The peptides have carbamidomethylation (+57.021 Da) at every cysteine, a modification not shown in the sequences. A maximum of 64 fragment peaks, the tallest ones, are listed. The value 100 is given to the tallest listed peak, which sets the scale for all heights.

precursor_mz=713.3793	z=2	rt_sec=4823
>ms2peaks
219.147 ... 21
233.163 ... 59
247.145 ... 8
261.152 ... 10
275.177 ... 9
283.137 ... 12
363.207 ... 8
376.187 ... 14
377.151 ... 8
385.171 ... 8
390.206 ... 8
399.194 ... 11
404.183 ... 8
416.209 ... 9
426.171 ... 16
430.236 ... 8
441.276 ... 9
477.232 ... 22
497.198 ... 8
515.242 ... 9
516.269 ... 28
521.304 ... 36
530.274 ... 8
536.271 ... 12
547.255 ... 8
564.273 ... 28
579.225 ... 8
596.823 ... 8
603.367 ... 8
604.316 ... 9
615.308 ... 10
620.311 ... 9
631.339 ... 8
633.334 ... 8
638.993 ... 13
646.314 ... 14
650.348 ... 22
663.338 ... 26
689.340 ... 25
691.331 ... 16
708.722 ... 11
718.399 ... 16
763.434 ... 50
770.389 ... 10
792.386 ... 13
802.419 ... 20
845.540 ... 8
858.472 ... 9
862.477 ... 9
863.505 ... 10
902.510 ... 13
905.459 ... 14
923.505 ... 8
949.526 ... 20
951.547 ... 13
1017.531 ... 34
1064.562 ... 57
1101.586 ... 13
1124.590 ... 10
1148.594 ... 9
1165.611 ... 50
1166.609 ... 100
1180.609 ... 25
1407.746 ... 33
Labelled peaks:
| m/z | ion |
|---|---|
| 233.163 | a2+ |
| 1064.562 | y9+ |
| 1165.611 | b10+ |
| 763.434 | y6+ |
| 521.304 | y4+ |
| 564.273 | b5+ |
| 663.338 | b6+ |
| 650.348 | y5+ |
| 477.232 | b4+ |
| 949.526 | y8+ |
| 905.459 | b8+ |
| 536.271 | a5+ |
| 261.152 | y2+ |
| 1148.594 | y10-NH3+ |
| 631.339 | y11-NH3++ |
What it could be:
* FITDSVLEFLNK: 0.90
Modified residues: none
Elemental formula: C67H104N14O20
Monoisotopic mass: 1424.7551 Da
Precursor mass error: -7.8 ppm
Intensity explained: 38%
Cleavages seen: 7 of 11
Measured neutral mass: 1424.744 Da
Order taken from the database: F1-T3, F9-L10, N11-K12

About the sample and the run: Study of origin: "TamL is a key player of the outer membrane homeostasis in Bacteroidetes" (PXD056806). Organism(s): Flavobacterium johnsoniae. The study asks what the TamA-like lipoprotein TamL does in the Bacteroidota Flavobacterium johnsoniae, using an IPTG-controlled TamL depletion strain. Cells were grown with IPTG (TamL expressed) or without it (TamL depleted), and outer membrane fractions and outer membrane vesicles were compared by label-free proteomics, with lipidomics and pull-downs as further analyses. Conditions of this sample: medium: CYE medium. Peptides were generated by digestion with trypsin. Analysis was carried out on timsTOF Pro.